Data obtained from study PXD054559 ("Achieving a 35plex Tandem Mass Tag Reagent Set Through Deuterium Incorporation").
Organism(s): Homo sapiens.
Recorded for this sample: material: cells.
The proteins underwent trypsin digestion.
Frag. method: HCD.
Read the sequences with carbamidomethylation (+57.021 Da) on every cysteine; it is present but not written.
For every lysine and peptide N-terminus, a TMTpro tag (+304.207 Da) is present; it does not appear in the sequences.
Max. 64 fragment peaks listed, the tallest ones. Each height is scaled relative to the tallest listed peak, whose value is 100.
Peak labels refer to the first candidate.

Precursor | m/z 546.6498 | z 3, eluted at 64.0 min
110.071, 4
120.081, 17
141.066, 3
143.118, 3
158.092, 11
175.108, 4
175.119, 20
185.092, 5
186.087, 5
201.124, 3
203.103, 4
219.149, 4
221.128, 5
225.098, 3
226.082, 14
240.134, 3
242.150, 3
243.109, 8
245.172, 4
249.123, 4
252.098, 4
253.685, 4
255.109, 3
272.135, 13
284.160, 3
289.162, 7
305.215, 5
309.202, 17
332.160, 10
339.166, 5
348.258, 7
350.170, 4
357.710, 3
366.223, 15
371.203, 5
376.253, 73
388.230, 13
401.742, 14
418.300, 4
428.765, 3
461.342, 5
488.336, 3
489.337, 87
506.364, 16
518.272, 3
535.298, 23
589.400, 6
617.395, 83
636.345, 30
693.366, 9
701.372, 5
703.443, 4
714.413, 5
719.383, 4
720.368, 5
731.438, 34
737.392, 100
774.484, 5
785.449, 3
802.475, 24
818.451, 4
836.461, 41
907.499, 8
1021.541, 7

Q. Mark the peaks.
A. 175.119 -> y1 | 289.162 -> y2 | 388.230 -> y3 | 535.298 -> y4 | 636.345 -> y5 | 737.392 -> y6 | 836.461 -> y7 | 907.499 -> y8 | 1021.541 -> y9 | 376.253 -> b1 | 489.337 -> b2 | 617.395 -> b3 | 731.438 -> b4 | 802.475 -> b5 | 158.092 -> y1-NH3 | 272.135 -> y2-NH3 | 371.203 -> y3-NH3 | 518.272 -> y4-NH3 | 719.383 -> y6-H2O | 720.368 -> y6-NH3 | 818.451 -> y7-H2O | 714.413 -> b4-NH3 | 785.449 -> b5-NH3 | 348.258 -> a1 | 461.342 -> a2 | 589.400 -> a3 | 703.443 -> a4 | 774.484 -> a5 | 175.108 -> int(TT-CO) | 185.092 -> int(TT-H2O) | 186.087 -> int(NA) | 201.124 -> int(VT) | 203.103 -> int(TT) | 221.128 -> int(TF-CO) | 242.150 -> int(LQ) | 243.109 -> int(QN) | 249.123 -> int(TF) | 332.160 -> int(TTF-H2O) | 350.170 -> int(TTF) | 120.081 -> imm. F | 305.215 -> cleaved tag

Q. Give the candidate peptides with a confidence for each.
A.
- ALQNAVTTFVNR (0.99)

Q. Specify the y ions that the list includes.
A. y1, y2, y3, y4, y5, y6, y7, y8 and y9.

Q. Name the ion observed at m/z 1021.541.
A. At m/z 1021.541: y9, corresponding to the last 9 residues (NAVTTFVNR), charge 1+.